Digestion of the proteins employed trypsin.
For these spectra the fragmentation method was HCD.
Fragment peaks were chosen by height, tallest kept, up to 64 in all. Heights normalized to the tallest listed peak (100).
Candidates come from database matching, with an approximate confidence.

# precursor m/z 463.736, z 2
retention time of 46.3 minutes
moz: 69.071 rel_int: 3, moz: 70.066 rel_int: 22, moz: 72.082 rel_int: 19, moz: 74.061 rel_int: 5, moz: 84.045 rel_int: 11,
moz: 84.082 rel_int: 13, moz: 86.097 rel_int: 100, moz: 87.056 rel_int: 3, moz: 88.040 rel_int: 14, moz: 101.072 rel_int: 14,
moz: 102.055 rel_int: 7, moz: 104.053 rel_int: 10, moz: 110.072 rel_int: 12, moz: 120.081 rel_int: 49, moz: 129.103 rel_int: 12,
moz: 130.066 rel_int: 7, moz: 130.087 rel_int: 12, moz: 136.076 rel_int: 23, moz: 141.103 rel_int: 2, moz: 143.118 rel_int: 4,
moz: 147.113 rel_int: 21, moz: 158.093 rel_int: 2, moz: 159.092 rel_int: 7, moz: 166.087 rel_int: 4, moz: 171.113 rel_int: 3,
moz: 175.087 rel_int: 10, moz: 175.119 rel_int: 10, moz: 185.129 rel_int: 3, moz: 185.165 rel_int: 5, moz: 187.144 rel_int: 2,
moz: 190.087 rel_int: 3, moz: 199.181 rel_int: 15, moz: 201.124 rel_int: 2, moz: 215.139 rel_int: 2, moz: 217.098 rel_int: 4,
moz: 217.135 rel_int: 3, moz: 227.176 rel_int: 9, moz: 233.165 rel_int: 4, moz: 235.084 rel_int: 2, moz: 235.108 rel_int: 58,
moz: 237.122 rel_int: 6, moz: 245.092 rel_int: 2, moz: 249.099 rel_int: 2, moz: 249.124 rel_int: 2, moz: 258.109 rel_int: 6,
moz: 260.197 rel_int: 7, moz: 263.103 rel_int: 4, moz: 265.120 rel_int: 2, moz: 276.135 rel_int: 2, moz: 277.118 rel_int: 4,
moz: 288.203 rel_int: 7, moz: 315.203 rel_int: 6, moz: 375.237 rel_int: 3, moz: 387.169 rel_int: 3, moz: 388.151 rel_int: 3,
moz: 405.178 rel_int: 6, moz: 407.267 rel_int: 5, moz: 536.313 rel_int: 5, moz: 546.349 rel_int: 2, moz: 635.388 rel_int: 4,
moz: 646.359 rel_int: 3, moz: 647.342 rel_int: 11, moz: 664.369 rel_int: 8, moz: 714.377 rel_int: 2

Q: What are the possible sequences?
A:
1. DFQEFIK - 98%

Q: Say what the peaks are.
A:
- 147.113: y1
- 260.197: y2
- 407.267: y3
- 536.313: y4
- 664.369: y5
- 263.103: b2
- 129.103: y1-H2O
- 130.087: y1-NH3
- 646.359: y5-H2O
- 647.342: y5-NH3
- 245.092: b2-H2O
- 88.040: a1
- 235.108: a2
- 249.124: int. EF-CO
- 258.109: int. QE
- 276.135: int. FQ
- 277.118: int. EF
- 387.169: int. FQE-H2O
- 405.178: int. FQE
- 84.045: imm E-H2O
- 84.082: imm K-NH3
- 86.097: imm L/I
- 101.072: imm Q
- 102.055: imm E
- 120.081: imm F

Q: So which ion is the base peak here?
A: The annotation at m/z 86.097 is imm L/I, which stands for the immonium ion of leucine or isoleucine.

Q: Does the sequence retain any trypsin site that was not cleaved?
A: Missed cleavages: none.

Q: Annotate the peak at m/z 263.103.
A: m/z 263.103 is b2: the first 2 residues (DF), charge 1+.

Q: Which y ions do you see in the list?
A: y1, y2, y3, y4 and y5.